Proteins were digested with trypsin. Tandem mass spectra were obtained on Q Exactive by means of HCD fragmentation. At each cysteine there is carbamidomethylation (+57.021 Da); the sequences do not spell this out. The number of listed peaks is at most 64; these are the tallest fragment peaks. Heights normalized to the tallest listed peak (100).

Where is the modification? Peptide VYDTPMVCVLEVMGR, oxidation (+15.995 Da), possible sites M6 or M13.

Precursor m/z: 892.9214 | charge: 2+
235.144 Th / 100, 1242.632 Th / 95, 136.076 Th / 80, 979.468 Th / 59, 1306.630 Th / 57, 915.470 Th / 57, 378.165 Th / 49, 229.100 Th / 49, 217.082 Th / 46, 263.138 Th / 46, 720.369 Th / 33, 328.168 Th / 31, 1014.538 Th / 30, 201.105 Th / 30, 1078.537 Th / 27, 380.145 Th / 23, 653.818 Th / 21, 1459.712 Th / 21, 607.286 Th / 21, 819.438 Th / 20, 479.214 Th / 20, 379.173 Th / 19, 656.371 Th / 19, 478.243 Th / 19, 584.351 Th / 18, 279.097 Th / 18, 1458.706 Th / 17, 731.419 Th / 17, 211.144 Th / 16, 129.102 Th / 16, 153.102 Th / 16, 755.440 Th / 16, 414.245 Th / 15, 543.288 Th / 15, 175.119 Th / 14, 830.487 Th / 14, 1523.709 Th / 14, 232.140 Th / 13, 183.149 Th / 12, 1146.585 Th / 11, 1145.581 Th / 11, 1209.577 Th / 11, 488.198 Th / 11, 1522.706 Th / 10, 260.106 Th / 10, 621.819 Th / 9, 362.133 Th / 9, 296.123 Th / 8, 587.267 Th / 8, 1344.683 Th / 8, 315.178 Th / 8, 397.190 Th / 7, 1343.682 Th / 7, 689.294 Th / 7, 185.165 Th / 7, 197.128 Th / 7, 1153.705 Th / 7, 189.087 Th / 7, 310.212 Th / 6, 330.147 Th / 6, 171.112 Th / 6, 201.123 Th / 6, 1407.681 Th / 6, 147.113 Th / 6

Position of the modification: M13. Written out: VYDTPMVCVLEVM[Oxidation]GR. The fragment evidence, y6 at 720.369, y8 at 979.468 and y9 at 1078.537, agrees with M13 but not with M6.

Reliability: very strong
Interpreted peaks: 175.119 = y1, 232.140 = y2, 379.173 = y3, 478.243 = y4, 607.286 = y5, 720.369 = y6, 819.438 = y7, 979.468 = y8, 1078.537 = y9, 1209.577 = y10, 1306.630 = y11, 653.818 = y11++, 1407.681 = y12, 1522.706 = y13, 263.138 = b2, 378.165 = b3, 479.214 = b4, 315.178 = y3-CH4SO, 414.245 = y4-CH4SO, 543.288 = y5-CH4SO, 656.371 = y6-CH4SO, 755.440 = y7-CH4SO, 915.470 = y8-CH4SO, 1014.538 = y9-CH4SO, 1145.581 = y10-CH4SO, 1242.632 = y11-CH4SO, 621.819 = y11-CH4SO++, 1343.682 = y12-CH4SO, 1458.706 = y13-CH4SO, 689.294 = b6-H2O, 235.144 = a2, 189.087 = int DT-CO, 201.105 = int PM-CO, 217.082 = int DT, 229.100 = int PM, 260.106 = int VC, 279.097 = int YD, 328.168 = int PMV, 330.147 = int TPM, 362.133 = int YDT-H2O, 380.145 = int YDT, 488.198 = int PMVC, 587.267 = int PMVCV, 136.076 = imm Y, 1146.585 = y10-CH4SO 13C, 1344.683 = y12-CH4SO 13C, 1459.712 = y13-CH4SO 13C, 1523.709 = y13 13C